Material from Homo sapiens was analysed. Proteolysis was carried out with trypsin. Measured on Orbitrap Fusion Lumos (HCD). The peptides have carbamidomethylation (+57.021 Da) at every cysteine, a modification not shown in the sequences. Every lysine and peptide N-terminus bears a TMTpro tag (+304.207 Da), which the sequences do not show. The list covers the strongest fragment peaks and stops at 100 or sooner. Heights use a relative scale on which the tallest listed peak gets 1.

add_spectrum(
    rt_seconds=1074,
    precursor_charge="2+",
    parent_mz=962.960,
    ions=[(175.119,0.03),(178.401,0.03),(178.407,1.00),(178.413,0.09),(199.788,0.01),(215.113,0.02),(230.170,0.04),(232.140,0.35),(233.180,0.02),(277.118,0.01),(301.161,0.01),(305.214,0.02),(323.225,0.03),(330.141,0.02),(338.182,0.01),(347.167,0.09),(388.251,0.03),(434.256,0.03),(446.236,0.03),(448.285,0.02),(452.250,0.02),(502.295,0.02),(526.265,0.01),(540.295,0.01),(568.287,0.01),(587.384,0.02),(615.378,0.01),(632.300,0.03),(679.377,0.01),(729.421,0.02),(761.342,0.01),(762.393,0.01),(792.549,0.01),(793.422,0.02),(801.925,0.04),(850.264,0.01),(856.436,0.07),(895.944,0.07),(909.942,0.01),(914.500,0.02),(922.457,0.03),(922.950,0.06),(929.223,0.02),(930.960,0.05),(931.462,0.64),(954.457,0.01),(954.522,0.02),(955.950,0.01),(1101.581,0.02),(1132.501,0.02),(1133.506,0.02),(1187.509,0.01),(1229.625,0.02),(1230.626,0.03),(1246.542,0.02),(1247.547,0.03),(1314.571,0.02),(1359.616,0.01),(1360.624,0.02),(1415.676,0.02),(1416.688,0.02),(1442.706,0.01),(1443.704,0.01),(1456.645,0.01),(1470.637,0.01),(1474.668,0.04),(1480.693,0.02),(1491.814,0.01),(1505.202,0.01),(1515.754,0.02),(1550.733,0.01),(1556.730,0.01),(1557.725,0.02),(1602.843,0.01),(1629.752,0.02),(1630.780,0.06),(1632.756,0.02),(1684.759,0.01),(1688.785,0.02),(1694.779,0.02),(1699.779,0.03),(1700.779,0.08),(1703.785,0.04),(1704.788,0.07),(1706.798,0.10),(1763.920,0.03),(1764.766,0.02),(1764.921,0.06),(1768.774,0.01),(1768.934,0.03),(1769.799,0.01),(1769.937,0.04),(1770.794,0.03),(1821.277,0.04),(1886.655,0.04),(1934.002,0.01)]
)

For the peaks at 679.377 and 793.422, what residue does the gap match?
The separation is 114.045, consistent with asparagine (N) at residue mass 114.043.

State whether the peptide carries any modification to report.
Yes, it bears oxidation on M1 and deamidation on N12.

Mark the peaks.
- y1 +R, 175.119
- y2 +G, 232.140
- y3 +N[Deamidated], 347.167
- y4 +V, 446.236
- y6 +GE, 632.300
- y7 +E, 761.342
- y10 +GQW, 1132.501
- y11 +N, 1246.542
- y12 +I, 1359.616
- b1 +M[Oxidation], 452.250
- b3 +NI, 679.377
- b4 +N, 793.422
- y2-NH3, 215.113
- y3-NH3, 330.141
- y13-NH3, 1456.645
- b2-CH4SO, 502.295
- b3-CH4SO, 615.378
- b4-CH4SO, 729.421
- b6-CH4SO, 914.500
- b8-CH4SO, 1229.625
- p-CH4SO 2+, 930.960
- whole tag, 305.214
- y10 iso1, 1133.506
- b8-CH4SO iso1, 1230.626
- y11 iso1, 1247.547

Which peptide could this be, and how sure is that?
M[Oxidation]NINGQWEGEVN[Deamidated]GR
ID confidence: 0.99

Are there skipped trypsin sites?
No missed sites.